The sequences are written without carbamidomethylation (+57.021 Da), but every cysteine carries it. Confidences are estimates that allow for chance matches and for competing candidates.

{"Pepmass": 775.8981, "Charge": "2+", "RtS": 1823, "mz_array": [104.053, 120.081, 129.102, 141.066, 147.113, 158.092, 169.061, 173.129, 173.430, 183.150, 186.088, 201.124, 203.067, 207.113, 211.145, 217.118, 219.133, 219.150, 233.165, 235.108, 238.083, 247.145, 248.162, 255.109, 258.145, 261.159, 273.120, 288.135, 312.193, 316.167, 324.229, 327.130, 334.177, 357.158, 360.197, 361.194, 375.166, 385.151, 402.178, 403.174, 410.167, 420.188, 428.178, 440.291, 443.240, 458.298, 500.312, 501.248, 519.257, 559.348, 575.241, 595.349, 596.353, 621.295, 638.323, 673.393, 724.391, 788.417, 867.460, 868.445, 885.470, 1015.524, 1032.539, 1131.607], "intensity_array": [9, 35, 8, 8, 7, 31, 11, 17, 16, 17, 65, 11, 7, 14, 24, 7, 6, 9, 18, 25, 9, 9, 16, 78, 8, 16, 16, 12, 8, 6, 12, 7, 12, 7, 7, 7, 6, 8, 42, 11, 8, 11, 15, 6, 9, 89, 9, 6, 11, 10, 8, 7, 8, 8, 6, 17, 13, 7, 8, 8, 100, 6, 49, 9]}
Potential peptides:
1. NASFVFPDNTPLTK - secure
Formula: C71H107N17O22 | Monoisotopic mass: 1549.7777 Da | Precursor error: +2.6 ppm | Observed mass: 1549.782 Da | Order taken from the database: N1-A2, P11-L12
Peaks accounted for: {"immonium F": 120.081, "y1-18": 129.102, "y1": 147.113, "a2": 158.092, "b2-17": 169.061, "int PL-28": 183.150, "b2": 186.088, "int SF-28": 207.113, "int PL": 211.145, "int FV-28": 219.150, "int SF": 235.108, "int FV": 247.145, "y2": 248.162, "b3-18": 255.109, "b3": 273.120, "int TPL": 312.193, "int SFV-18": 316.167, "int PDN": 327.130, "int SFV": 334.177, "b4-18": 402.178, "b4": 420.188, "int PDNT": 428.178, "y4-18": 440.291, "y8(2+)": 443.240, "y4": 458.298, "b5-18": 501.248, "b5": 519.257, "y5": 559.348, "y6": 673.393, "y7": 788.417, "y8-18": 867.460, "y8-17": 868.445, "y8": 885.470, "y9": 1032.539, "y10": 1131.607}

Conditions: Sampled organism(s): Arabidopsis thaliana. Sample details: strain: T87 cell line; material: cultured cells; genotype: stably expressing 3xFLAG-10xHis-NRPE1 and GFP; extract: anti-FLAG affinity purified Pol V complex; medium: JPL3 medium. Protease for the digest: trypsin. Acquisition details: instrument Q Exactive, fragmentation HCD.